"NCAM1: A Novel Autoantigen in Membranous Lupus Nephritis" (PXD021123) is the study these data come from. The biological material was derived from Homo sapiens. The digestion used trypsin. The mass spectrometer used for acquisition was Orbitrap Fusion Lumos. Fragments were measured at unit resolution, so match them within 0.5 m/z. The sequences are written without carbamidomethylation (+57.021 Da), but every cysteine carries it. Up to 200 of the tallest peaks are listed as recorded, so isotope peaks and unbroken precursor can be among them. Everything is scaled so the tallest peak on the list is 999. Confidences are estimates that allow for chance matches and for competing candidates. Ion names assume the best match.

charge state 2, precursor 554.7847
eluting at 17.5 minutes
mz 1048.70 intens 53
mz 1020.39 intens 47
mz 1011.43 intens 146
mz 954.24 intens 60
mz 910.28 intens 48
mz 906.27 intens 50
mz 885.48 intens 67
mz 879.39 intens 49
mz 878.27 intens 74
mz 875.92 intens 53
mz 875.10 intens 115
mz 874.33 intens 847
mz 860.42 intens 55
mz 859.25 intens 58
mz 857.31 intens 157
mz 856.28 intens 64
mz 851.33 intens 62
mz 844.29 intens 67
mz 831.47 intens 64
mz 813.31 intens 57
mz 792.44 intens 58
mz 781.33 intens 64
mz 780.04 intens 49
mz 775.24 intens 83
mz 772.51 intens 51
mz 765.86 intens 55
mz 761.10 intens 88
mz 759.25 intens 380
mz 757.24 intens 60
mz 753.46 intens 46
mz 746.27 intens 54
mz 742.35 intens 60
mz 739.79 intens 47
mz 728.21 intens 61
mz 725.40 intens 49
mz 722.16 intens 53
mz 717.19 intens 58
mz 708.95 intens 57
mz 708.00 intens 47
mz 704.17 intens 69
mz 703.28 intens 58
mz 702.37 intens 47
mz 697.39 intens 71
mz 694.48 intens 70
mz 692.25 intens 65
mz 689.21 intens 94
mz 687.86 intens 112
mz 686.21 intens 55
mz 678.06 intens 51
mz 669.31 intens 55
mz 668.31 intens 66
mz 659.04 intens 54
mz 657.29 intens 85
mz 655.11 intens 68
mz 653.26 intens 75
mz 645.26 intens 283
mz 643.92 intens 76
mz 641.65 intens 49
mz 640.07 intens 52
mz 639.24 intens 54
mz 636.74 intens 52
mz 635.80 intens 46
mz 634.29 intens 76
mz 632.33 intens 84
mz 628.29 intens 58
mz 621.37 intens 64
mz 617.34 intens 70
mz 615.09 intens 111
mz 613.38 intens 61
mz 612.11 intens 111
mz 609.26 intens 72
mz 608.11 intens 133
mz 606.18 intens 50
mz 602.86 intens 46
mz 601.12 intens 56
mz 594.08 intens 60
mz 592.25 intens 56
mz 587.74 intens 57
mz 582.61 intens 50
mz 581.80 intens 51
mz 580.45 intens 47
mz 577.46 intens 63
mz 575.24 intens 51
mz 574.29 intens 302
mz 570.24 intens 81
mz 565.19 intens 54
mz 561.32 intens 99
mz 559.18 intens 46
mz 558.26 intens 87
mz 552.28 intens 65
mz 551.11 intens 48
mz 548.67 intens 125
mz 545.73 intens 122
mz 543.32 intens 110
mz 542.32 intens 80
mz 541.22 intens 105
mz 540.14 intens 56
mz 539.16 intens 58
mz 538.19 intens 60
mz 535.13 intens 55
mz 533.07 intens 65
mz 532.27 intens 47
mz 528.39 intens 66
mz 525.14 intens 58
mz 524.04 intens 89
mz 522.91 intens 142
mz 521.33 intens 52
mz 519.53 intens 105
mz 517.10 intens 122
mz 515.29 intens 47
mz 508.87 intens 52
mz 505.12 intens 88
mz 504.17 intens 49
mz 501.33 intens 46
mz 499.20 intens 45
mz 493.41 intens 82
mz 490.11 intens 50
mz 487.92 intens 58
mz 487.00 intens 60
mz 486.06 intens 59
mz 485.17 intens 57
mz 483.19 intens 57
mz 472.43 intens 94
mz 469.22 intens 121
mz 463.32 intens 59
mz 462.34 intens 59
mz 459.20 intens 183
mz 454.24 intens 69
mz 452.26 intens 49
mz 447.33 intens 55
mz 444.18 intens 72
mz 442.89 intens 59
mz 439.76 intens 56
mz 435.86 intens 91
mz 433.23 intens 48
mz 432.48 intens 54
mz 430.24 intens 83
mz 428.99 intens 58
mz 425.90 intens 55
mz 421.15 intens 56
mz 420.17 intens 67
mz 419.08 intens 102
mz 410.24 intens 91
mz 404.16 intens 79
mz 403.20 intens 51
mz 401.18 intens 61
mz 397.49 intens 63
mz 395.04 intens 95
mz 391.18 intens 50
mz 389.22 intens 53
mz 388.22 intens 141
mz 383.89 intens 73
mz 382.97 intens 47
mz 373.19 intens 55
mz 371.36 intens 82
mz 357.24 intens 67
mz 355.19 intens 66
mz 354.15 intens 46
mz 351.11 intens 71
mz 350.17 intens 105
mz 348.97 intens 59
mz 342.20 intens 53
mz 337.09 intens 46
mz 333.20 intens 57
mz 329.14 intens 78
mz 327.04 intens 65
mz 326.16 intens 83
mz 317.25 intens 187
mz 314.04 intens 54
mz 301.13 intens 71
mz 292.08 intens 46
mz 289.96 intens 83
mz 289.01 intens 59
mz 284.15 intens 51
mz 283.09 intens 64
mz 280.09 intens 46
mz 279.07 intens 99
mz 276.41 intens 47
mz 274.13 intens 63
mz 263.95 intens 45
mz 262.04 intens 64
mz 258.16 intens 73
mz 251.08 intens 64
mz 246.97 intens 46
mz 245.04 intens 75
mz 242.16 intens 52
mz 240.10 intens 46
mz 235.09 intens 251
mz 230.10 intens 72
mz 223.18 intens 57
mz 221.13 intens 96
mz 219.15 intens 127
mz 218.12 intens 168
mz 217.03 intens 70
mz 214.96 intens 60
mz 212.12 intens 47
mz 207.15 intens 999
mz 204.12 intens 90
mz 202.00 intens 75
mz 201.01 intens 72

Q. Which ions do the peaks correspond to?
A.
218.12 → y2 +AK
317.25 → y3 +V
388.22 → y4 +A
874.33 → y8
235.09 → b2 +SM[+15.9949]
561.32 → b5 +AVR
217.03 → b2-H2O
543.32 → b5-H2O
703.28 → b6-H2O
775.24 → b7-NH3
207.15 → a2
545.73 → p-H2O 2+
389.22 → y4 iso1

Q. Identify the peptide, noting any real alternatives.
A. SM[+15.9949]AVRCAVAK, 0.99

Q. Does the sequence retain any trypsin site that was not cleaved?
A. The number of missed sites is 1: after R5.